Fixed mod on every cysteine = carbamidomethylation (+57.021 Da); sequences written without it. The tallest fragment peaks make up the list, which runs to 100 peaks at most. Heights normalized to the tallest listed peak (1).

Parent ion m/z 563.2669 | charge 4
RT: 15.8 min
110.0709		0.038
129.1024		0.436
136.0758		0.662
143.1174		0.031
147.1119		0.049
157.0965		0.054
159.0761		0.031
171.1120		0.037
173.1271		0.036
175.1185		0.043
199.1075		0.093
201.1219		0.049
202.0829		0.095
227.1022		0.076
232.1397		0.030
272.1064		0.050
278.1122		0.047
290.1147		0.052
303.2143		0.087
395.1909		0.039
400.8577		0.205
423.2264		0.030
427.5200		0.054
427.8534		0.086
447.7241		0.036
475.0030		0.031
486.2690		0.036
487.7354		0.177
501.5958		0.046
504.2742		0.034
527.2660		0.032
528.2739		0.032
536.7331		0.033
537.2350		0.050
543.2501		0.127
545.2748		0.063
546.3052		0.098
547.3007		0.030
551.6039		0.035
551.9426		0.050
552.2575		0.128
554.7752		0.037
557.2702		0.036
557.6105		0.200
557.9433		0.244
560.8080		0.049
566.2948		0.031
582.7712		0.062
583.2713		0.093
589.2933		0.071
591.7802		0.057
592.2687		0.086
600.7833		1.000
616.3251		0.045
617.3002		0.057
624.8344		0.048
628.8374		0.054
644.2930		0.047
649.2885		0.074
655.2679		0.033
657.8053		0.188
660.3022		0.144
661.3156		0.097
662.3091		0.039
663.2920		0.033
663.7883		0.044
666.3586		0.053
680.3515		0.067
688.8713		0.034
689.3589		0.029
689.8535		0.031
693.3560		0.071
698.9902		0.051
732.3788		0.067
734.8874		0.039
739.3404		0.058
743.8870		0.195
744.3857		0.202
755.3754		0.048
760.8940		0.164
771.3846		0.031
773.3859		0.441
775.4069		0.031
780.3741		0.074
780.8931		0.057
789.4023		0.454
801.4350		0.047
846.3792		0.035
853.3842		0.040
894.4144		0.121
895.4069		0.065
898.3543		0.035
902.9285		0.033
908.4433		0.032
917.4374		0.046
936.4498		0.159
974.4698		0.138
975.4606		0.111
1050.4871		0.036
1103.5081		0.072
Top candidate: unidentified

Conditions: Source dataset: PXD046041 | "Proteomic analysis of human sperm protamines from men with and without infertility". The sample was taken from Homo sapiens. Digestion of the proteins employed trypsin. Instrument | Orbitrap Fusion Lumos.